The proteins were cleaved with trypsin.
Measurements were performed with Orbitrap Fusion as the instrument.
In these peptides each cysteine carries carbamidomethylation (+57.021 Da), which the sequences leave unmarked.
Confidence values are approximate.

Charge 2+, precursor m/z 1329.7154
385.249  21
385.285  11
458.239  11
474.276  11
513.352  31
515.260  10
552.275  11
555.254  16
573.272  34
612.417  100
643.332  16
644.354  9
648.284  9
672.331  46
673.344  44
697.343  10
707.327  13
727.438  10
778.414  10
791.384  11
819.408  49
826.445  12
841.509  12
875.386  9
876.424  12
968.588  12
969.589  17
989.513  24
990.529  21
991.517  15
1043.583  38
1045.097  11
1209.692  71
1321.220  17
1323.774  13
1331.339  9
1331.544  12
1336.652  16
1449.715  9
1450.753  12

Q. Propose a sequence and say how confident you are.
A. GGMIVDVFGIEAFLPGSQIDVKPIR
ID confidence: confident

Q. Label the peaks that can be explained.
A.
ion	m/z
y3	385.249
b5	458.239
y4	513.352
b6-H2O	555.254
b6	573.272
y5	612.417
b7	672.331
y6	727.438
b8	819.408
b9	876.424
y8	968.588
b10	989.513
y19^2+	1043.583
y11	1209.692
precursor-NH3^2+	1321.220
b13	1336.652

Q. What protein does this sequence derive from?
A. Small ribosomal subunit protein bS1 (EJB19_13260, A0AA94JMI3, Flavobacterium columnare), residues 143 to 167 (not unique: other genes encoding it, 5).

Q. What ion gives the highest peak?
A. m/z 612.417 is assigned as y5, that is, the last 5 residues (VKPIR), charge 1+.